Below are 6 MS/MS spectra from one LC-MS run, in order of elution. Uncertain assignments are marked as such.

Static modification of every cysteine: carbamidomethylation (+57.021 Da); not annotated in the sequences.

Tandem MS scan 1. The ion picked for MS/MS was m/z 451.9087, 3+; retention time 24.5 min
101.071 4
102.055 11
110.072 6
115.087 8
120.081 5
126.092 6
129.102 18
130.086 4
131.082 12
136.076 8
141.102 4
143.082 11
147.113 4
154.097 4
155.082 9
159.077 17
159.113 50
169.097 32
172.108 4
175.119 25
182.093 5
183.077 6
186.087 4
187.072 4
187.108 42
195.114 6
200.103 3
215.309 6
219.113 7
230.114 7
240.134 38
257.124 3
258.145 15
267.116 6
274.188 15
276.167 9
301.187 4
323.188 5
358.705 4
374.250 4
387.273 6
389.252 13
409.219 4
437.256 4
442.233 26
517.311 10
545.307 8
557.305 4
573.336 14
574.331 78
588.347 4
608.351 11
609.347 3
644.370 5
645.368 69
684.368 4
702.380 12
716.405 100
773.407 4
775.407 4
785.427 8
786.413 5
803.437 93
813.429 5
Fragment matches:
- y1, 175.119
- y3, 374.250
- y5, 588.347
- b4, 409.219
- immonium E, 102.055
- immonium H, 110.072
What it could be: {"HTGIVEEDVAKR": "55%"}
Precursor neutral mass: 1352.704 Da
Likely interfering peptide: VSAAGQITR, charge 2, m/z 451.76; its peaks: b2 187.108, b3 258.145, y2 276.167, y3 389.252, y4 517.311, y5 574.331, y6 645.368, y7 716.405, y8 803.437

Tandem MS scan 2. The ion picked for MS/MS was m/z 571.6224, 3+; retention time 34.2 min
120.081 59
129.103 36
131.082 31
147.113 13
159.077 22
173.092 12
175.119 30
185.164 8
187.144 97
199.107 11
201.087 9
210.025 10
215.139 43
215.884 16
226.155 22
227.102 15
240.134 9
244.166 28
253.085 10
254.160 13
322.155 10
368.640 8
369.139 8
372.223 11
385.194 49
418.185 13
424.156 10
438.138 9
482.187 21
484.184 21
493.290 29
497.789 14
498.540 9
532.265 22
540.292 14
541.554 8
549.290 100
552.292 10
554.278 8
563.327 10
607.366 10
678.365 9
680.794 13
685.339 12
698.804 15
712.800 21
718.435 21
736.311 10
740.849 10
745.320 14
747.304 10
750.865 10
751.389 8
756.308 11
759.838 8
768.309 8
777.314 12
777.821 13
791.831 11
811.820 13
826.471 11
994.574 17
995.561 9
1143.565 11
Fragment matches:
- y1, 147.113
- y3, 372.223
- y10, 1143.565
- y12^2, 685.339
- b2, 215.139
- y1-H2O, 129.103
- y13-H2O^2, 740.849
- a2, 187.144
What it could be: {"TLEPEPGDM(ox)IKNPQK": "90%"}
Modified residues: oxidation on M9 | Precursor mass error: +0.2 ppm | Backbone bonds with an ion: 5 of 14 | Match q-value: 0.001 | Precursor neutral mass: 1711.845 Da

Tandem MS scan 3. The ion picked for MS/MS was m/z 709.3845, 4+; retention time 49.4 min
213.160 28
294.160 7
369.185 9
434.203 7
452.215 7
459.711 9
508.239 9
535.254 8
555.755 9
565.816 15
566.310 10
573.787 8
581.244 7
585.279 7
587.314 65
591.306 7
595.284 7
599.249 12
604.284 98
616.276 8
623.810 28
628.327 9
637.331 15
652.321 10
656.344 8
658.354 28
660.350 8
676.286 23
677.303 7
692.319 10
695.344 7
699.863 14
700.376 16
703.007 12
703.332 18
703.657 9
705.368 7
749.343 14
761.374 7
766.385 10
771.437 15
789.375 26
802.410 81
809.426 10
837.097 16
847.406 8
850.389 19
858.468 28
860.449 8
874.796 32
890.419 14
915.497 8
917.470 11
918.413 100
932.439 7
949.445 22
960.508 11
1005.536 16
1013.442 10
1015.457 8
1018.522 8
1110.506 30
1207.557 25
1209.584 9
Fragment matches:
- y5, 587.314
- y5^2, 294.160
- y6, 658.354
- y7, 771.437
- y8, 858.468
- y9, 1005.536
- y14^2, 766.385
- y23^3, 837.097
- y24^3, 874.796
- y24^4, 656.344
- b2, 213.160
- b17^2, 915.497
What it could be: {"VLLSSHLGRPKDGPEDKFSLAPVSER": "90%"}
Modified residues: none | Precursor mass error: +0.1 ppm | Backbone bonds with an ion: 8 of 25 | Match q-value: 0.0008 | Precursor neutral mass: 2833.509 Da

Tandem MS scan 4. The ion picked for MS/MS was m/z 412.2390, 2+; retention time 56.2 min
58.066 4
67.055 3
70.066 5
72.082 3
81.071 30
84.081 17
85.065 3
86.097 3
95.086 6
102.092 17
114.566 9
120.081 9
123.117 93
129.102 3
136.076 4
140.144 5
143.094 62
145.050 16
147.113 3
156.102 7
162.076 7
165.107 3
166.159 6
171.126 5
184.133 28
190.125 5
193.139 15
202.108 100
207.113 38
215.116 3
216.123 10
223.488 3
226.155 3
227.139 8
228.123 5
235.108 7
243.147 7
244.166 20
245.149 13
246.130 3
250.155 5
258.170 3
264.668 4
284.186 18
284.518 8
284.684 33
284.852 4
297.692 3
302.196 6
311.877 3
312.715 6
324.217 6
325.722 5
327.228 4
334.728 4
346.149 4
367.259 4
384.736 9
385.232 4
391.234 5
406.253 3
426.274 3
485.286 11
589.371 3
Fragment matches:
- y1, 147.113
- y2, 244.166
- y3, 391.234
- y5, 589.371
- b2, 235.108
- y1-H2O, 129.102
- y2-H2O, 226.155
- y2-NH3, 227.139
- a2, 207.113
- immonium P, 70.066
- immonium V, 72.082
- immonium K-NH3, 84.081
- immonium F, 120.081
What it could be: {"SFVVFPK": "90%"}
Modified residues: none | Precursor mass error: -0.6 ppm | Backbone bonds with an ion: 4 of 6 | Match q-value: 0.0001 | Precursor neutral mass: 822.463 Da

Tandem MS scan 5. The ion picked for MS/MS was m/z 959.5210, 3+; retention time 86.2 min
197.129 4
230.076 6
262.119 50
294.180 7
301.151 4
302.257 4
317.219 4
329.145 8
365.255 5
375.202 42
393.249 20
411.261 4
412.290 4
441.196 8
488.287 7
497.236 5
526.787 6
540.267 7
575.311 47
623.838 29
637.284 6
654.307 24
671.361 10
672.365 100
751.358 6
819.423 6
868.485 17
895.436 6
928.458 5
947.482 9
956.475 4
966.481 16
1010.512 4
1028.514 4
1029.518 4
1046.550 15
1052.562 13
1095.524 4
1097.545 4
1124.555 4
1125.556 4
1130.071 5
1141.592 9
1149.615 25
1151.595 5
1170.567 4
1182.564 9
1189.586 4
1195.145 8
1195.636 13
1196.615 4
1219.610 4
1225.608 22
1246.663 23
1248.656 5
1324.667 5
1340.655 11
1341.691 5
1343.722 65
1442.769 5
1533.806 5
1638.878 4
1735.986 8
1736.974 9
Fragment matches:
- y5, 671.361
- y10, 1052.562
- y10^2, 526.787
- y11, 1149.615
- y11^2, 575.311
- y12, 1246.663
- y12^2, 623.838
- y13, 1343.722
- y13^2, 672.365
- y17^2, 868.485
- y23^2, 1195.145
- b2, 262.119
- b3, 375.202
- b4, 488.287
- b10, 1141.592
- b9-NH3, 1010.512
- b10-NH3, 1124.555
- internal PV, 197.129
- internal PPV, 294.180
- internal PPVV, 393.249
- internal PVDE, 441.196
- internal PVDEV, 540.267
- internal PVDEVN, 654.307
- b10-NH3 M+1, 1125.556
- y23^2 M+1, 1195.636
What it could be: {"FNLLPVDEVNPPVVPPPPAGGVPVYHR": "90%"}
Modified residues: none | Precursor mass error: +0.9 ppm | Backbone bonds with an ion: 9 of 26 | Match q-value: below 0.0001 | Precursor neutral mass: 2875.541 Da

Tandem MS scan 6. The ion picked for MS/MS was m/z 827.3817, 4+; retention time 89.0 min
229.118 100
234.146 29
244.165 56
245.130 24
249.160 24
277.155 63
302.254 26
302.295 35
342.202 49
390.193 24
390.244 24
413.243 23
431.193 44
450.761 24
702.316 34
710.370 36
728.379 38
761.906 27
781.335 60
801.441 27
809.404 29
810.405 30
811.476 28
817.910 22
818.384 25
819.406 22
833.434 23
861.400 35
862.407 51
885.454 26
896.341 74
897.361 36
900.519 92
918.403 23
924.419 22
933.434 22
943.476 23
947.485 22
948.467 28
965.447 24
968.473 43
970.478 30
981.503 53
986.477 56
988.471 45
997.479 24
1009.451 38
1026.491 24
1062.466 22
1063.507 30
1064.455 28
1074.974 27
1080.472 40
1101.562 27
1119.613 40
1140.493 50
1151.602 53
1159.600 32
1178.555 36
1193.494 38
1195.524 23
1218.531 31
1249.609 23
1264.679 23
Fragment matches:
- y4, 390.193
- y7, 781.335
- y9, 1009.451
- y10, 1080.472
- y16^2, 924.419
- y27^3, 965.447
- b2, 229.118
- b3, 342.202
- b4, 413.243
- y10-H2O, 1062.466
What it could be: {"DLIAEASTAGVMTAQTKDEFM(ox)ALDFEDGEGK": "55%", "DLIAEASTAGVM(ox)TAQTKDEFMALDFEDGEGK": "35%"}
Precursor neutral mass: 3305.498 Da

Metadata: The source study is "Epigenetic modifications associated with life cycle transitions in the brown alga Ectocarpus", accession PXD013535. The sample analysed here came from Ectocarpus siliculosus. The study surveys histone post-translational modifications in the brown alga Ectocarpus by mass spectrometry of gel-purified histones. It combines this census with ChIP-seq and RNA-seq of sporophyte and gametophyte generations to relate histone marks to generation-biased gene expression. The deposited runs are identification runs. Sample conditions: strain: Ec32; material: histones from isolated nuclei; extract: acid-extracted histones, SDS-PAGE gel band, protease digest. Digested with trypsin. Spectra were recorded on Q Exactive HF-X using HCD fragmentation.